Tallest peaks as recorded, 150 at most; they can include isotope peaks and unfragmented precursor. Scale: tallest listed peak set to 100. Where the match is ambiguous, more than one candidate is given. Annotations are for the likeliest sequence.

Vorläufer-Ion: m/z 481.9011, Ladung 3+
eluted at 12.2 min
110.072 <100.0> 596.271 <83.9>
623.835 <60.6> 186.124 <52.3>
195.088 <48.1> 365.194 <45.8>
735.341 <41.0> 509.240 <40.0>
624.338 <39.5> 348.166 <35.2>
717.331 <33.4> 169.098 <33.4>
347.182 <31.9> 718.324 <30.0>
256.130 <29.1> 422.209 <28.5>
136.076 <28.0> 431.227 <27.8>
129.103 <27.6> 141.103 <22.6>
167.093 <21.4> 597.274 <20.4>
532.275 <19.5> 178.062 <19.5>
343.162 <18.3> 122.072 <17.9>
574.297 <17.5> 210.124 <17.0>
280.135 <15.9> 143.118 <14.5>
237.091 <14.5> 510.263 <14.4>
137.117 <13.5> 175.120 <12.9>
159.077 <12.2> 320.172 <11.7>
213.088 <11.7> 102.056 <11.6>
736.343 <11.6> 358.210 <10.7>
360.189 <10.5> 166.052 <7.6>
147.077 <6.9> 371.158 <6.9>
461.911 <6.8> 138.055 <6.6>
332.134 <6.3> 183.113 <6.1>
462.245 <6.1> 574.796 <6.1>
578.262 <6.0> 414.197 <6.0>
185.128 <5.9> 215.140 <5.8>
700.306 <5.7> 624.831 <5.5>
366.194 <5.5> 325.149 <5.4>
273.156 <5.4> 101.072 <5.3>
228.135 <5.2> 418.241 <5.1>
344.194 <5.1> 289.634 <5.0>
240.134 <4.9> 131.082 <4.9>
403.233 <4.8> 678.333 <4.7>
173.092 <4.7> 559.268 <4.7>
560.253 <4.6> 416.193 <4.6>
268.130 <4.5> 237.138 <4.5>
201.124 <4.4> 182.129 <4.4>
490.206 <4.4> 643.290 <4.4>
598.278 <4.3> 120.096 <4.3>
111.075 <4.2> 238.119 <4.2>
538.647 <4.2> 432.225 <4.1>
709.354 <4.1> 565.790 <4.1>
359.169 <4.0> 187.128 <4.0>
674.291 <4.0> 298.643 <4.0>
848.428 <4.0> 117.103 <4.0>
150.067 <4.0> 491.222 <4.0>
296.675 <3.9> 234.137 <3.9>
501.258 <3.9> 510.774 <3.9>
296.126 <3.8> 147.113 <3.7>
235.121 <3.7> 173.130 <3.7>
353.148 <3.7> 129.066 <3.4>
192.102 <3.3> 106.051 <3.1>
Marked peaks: 422.209 (y4) | 509.240 (y5 +S) | 596.271 (y6 +S) | 298.643 (y6²⁺) | 709.354 (y7 +I) | 228.135 (b2 +QV) | 365.194 (b3 +H) | 678.333 (b6 +PDT) | 735.341 (b7 +G) | 848.428 (b8 +I) | 159.077 (y2-CH4SO) | 358.210 (y4-CH4SO) | 491.222 (y5-H2O) | 532.275 (y6-CH4SO) | 578.262 (y6-H2O) | 289.634 (y6-H2O²⁺) | 210.124 (b2-H2O) | 347.182 (b3-H2O) | 348.166 (b3-NH3) | 559.268 (b5-H2O) | 560.253 (b5-NH3) | 280.135 (b5-H2O²⁺) | 717.331 (b7-H2O) | 718.324 (b7-NH3) | 359.169 (b7-H2O²⁺) | 101.072 (a1) | 173.130 (IS-CO internal) | 183.113 (IS-H2O internal) | 201.124 (IS internal) | 213.088 (PD internal) | 235.121 (HP internal) | 237.138 (VH internal) | 371.158 (PDTG internal) | 110.072 (H immonium) | 111.075 (H immonium M+1) | 366.194 (b3 M+1) | 597.274 (y6 M+1) | 598.278 (y6 M+2) | 736.343 (b7 M+1)
ID: QVHPDTGISSKAM(+15.99)G (99%)
Molecular formula: C59H98N18O22S; Theoretical neutral mass: 1442.6824 Da; Precursor error: -0.6 ppm; Explained intensity: 47%; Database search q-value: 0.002; Precursor neutral mass: 1442.681 Da; Order not shown by the fragments: Q1-V2, P4-T6, K11-G14

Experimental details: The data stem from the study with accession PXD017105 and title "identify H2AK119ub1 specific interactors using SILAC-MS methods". Sample organism: Homo sapiens. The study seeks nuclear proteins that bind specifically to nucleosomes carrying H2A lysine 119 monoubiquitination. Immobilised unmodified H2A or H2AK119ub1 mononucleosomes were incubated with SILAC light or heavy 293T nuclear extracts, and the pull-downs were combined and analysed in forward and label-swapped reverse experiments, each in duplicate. enzyme=trypsin. Acquisition details: instrument Q Exactive, fragmentation HCD.